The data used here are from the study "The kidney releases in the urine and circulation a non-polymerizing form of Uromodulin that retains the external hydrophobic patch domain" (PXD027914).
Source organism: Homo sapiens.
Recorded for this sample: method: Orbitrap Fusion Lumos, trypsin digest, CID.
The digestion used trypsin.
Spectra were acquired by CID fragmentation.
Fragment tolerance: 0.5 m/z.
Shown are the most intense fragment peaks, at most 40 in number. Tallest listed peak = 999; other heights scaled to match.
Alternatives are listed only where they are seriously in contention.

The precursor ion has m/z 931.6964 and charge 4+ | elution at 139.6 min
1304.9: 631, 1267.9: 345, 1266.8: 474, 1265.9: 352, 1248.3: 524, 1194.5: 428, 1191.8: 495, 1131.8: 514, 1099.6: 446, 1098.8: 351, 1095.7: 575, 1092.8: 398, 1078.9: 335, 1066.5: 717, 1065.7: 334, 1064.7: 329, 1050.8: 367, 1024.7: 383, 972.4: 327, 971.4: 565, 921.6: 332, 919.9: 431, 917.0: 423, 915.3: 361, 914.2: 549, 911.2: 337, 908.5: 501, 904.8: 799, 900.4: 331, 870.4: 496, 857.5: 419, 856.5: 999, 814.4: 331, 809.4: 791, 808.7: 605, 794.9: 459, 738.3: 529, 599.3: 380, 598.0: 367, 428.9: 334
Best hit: NELVQLYQVGEVRPFYYGLC[Carbamidomethyl]TPC[Carbamidomethyl]QAPTN[Deamidated]YSR, probability 50%
Measured neutral mass: 3722.756 Da
Assigned peaks: 738.3 is y6; 809.4 is y7; 1194.5 is y10; 1098.8 is y18^2+; 1078.9 is b18^2+; 1265.9 is b21^2+